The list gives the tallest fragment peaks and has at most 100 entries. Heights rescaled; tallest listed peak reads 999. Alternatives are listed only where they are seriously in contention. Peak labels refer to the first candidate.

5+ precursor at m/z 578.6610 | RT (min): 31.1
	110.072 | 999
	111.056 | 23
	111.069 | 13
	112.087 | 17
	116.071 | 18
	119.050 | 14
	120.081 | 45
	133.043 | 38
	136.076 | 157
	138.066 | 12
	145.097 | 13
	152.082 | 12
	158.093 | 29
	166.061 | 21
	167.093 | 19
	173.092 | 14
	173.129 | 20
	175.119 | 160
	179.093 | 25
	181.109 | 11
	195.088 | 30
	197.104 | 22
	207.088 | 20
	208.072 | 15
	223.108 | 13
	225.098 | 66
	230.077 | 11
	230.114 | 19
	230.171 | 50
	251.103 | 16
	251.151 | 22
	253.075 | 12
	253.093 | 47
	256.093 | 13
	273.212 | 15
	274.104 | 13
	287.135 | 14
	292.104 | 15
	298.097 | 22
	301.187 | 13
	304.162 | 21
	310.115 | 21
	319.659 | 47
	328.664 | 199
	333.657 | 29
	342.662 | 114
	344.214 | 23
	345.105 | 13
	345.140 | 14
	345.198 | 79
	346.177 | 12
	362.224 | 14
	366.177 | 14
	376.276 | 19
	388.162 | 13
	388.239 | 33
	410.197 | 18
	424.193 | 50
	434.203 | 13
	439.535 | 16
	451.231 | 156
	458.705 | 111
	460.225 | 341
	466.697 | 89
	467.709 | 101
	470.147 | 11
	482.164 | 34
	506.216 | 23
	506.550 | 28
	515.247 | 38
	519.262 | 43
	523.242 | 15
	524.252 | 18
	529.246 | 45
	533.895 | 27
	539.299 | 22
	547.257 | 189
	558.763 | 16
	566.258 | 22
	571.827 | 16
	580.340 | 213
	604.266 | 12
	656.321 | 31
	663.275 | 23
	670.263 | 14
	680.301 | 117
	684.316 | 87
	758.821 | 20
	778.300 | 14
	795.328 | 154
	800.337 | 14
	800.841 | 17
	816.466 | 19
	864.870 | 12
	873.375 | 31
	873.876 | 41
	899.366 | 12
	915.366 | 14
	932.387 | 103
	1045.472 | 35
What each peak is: y1 +R = 175.119, y2 +E = 304.162, y3 +F = 451.231, y4 +D = 566.258, y5 +N = 680.301, y6 +D = 795.328, y7 +H = 932.387, y7(2+) = 466.697, y8 +I = 1045.472, y8(2+) = 523.242, b1 +(tmt)-D = 345.198, b2 +D = 460.225, b3 +S = 547.257, b4 +H = 684.316, b4(2+) = 342.662, b5(2+) +Y = 424.193, b6(2+) +S = 467.709, b7(2+) +L = 524.252, b8(2+) +C(cam) = 604.266, b11(2+) +HGD = 758.821, b11(3+) = 506.216, b14(2+) +TAG = 873.375, y1-NH3 = 158.093, y2-NH3 = 287.135, y3-NH3 = 434.203, y5-NH3 = 663.275, y6-NH3 = 778.300, y7-NH3 = 915.366, b3-H2O = 529.246, b4-H2O(2+) = 333.657, b6-H2O(2+) = 458.705, b7-H2O(2+) = 515.247, b12-H2O(2+) = 800.337, a3 = 519.262, a4 = 656.321, internal-TA-CO = 145.097, internal-HG-CO = 167.093, internal-TA = 173.092, internal-HG = 195.088, internal-SH-CO = 197.104, internal-SH-H2O = 207.088, internal-YS-CO = 223.108, internal-SH = 225.098, internal-DN = 230.077, internal-TAG = 230.114, internal-YS = 251.103, internal-IH = 251.151, internal-HD = 253.093, internal-GDT-H2O = 256.093, internal-GDT = 274.104, internal-C(cam)H = 298.097, internal-HGD = 310.115, internal-DND = 345.105, internal-GDTA = 345.140, internal-IHD = 366.177, internal-SHY = 388.162, internal-C(cam)HGD = 470.147, internal-HDND = 482.164, H immonium = 110.072, R-NH3 immonium = 112.087, F immonium = 120.081, C(cam) immonium = 133.043, Y immonium = 136.076, intact tag = 230.171, b11(3+) isotope = 506.550, b12-H2O(2+) isotope = 800.841, b14(2+) isotope = 873.876
First choice: (tmt)-DDSHYSLC(cam)HGDTAGVIHDNDFER
Certainty: 99%
Calculated monoisotopic mass: 2888.2623 Da | Precursor mass error: +2.2 ppm | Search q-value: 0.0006 | Protein's organism: Mus musculus | Neutral mass: 2888.269 Da | Stretches of unproven order: H9-D11, T12-G14

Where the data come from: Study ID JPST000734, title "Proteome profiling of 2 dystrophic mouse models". Species: Mus musculus. Sample details: strain: C57BL/6 background; material: tibialis anterior muscle; health: mixed: healthy and Duchenne muscular dystrophy models; multiplexed genotypes: wild type, mdx, mdx52 (3 mice each); fraction: IEF fraction 37. Enzyme used for proteolysis: trypsin. Setup: Q Exactive, HCD.